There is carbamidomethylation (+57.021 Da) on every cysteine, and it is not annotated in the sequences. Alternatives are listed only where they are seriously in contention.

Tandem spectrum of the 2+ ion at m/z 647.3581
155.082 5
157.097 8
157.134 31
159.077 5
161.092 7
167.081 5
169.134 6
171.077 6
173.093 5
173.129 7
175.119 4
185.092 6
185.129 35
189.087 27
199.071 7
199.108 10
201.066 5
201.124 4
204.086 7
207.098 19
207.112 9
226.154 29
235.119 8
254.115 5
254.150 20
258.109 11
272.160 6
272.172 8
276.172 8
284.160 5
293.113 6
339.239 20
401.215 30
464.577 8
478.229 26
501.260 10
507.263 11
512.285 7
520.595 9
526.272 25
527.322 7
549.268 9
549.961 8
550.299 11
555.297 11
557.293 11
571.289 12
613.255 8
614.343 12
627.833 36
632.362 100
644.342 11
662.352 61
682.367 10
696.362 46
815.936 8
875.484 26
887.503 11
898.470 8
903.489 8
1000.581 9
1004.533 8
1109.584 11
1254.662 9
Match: IASFKDPKISTS, 99%
Formula: C58H96N14O19 | Theoretical neutral mass: 1292.6976 Da | Matched intensity: 57% | Backbone bonds with an ion: 7 of 11 | Species: Mus musculus
Assignments: [(157.134, "a2"), (159.077, "internal AS"), (173.129, "internal IS-CO"), (185.129, "b2"), (189.087, "y2-H2O"), (201.124, "internal IS"), (207.098, "y2"), (226.154, "internal PK"), (254.150, "b3-H2O"), (272.160, "b3"), (276.172, "internal FK"), (339.239, "internal PKI"), (401.215, "b4-H2O"), (478.229, "internal SFKD"), (527.322, "internal PKIST"), (555.297, "y10++"), (632.362, "y6"), (644.342, "b6-H2O"), (662.352, "b6"), (875.484, "y8"), (887.503, "b8"), (1000.581, "b9"), (1004.533, "y9-H2O"), (1109.584, "y10")]

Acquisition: Digestion enzyme: none used. Spectrometer: Q Exactive.